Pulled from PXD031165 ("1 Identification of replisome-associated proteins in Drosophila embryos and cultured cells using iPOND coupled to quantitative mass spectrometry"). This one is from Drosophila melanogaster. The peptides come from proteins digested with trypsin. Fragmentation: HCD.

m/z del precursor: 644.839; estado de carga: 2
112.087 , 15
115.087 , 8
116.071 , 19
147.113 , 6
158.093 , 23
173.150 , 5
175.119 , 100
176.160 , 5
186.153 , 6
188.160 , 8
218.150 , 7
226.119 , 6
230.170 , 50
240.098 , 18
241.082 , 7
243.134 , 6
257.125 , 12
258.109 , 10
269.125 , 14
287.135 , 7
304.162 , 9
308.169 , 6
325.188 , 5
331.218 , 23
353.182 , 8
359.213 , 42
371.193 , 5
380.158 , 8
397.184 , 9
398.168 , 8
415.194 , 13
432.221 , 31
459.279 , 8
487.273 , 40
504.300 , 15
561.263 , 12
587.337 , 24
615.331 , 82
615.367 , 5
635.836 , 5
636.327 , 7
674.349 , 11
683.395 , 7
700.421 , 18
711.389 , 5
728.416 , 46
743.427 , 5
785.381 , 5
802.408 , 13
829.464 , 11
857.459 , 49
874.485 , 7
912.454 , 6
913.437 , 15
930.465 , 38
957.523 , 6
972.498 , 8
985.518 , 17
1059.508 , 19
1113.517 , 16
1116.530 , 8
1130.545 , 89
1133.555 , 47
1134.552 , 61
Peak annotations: Imm-R-NH3 112.087, y1-NH3 158.093, y1 175.119, cleaved tag 230.170, int. EQ-H2O 240.098, int. LE 243.134, int. QQ 257.125, int. EQ 258.109, y2-NH3 287.135, y2 304.162, a1 331.218, int. QLE-H2O 353.182, b1 359.213, int. QLE 371.193, y3-NH3 415.194, y3 432.221, a2 459.279, b2 487.273, y4 561.263, a3 587.337, b3 615.331, prec-H2O 2+ 635.836, prec-NH3 2+ 636.327, y5 674.349, a4 700.421, b4-NH3 711.389, b4 728.416, y6-NH3 785.381, y6 802.408, a5 829.464, b5 857.459, y7-H2O 912.454, y7-NH3 913.437, y7 930.465, a6 957.523, b6 985.518
Sequence: (tmt)-EQQLEQER (prob. 99%)
Modifications: a TMT 6/10/11-plex tag on the N-terminus
Formula: C50[13C]4H90N15[15N]O20
Explained intensity: 65%
Bonds covered: 7 of 7
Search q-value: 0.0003
Order not shown by the fragments: none